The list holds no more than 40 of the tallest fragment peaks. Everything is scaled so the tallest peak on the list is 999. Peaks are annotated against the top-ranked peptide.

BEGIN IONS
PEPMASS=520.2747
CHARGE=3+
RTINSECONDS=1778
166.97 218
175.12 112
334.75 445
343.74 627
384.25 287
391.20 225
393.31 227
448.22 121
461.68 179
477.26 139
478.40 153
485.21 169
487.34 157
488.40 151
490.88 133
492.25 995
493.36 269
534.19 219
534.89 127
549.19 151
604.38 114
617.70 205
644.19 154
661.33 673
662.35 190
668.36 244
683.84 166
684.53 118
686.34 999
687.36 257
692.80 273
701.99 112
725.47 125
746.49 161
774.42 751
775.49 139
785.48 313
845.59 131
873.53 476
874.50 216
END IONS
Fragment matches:
- 175.12: y1 +R
- 492.25: y4 +TSE
- 686.34: y5 +H(cam)
- 343.74: y5 2+
- 785.48: y6 +V
- 393.31: y6 2+
- 478.40: y8 2+ +GL
- 701.99: y12 2+
- 604.38: b5
- 661.33: b6 +G
- 774.42: b7 +L
- 873.53: b8 +V
- 534.19: b9 2+ +H(cam)
- 668.36: y5-H2O
- 487.34: b4-H2O
- 683.84: b12-H2O 2+
- 477.26: a4
- 391.20: y3 or b3
- 692.80: b12 2+ or y12-H2O 2+
- 493.36: y4 M+1
- 662.35: b6 M+1
- 687.36: y5 M+1
- 775.49: b7 M+1
- 874.50: b8 M+1
Peptide candidates:
- RFSNVGLVH(cam)TSER	medium, 70%
- RFSNVGLVHTSE(cam)R	very low, 5%
- other	very low, 25%
The doubt is over which residue is modified.

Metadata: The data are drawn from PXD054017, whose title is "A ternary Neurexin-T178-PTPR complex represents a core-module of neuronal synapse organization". Species listed for the study: Mus musculus and Rattus norvegicus. Recorded for this sample: material: brain membrane fraction; treatment: affinity purification with anti-RTN4R; method: Orbitrap Elite, CID top10. The digest was prepared with trypsin. Fragment tolerance: 0.5 m/z.